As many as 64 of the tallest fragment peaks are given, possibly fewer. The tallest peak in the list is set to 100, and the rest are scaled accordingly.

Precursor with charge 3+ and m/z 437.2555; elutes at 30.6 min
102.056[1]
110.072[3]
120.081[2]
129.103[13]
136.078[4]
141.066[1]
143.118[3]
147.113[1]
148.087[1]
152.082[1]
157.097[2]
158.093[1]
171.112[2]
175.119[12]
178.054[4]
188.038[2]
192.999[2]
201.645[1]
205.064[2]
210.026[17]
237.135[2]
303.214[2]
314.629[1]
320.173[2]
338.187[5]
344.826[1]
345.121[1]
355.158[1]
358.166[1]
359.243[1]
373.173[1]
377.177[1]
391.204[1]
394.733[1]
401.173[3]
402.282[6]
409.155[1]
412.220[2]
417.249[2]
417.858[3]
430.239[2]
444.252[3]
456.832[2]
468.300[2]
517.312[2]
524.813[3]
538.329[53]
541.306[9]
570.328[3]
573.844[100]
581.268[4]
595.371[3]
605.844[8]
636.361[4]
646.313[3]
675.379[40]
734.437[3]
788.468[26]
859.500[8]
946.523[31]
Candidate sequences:
1. VAGM[Oxidation]ALRHVAIR | highly likely, 90%
Chemical formula: C56H100N20O14S
Calculated mass: 1308.7449 Da
Precursor error: -0.1 ppm
Matched intensity: 46%
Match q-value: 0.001
From protein: Glycosyltransferase subfamily 4-like N-terminal domain-containing protein (CHLRE_12g516550v5, A0A2K3D3T2)
Protein positions: 251-262
Species: Chlamydomonas reinhardtii
Order not shown by the fragments: G3-M4, A5-R7, H8-V9, A10-I11
What each peak is: y(1)+ = 175.119, y(3)+ = 359.243, y(5)+ = 595.371, y(8)++ = 468.300, y(10)++ = 570.328, y(11)++ = 605.844, b(2)+ = 171.112, y(1)-NH3+ = 158.093, y(6)-NH3+ = 734.437, y(10)-CH4SO++ = 538.329, y(11)-CH4SO++ = 573.844, a(2)+ = 143.118, immonium H = 110.072
Probable second peptide in the scan: GVGM[Oxidation]SALTGDVKR, charge 3, m/z 436.23; its peaks: b(2)+ = 157.097, y(2)+ = 303.214, y(3)+ = 402.282, y(4)+ = 517.312, y(6)+ = 675.379, y(7)+ = 788.468, y(8)+ = 859.500

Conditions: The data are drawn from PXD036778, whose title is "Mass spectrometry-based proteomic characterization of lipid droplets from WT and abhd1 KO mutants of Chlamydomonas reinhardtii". Biological source: Chlamydomonas reinhardtii. Conditions of this sample: material: isolated lipid droplets; treatment: nitrogen starvation; genotype: abhd1-2 knockout. Digest: trypsin. Instrument = Q Exactive HF.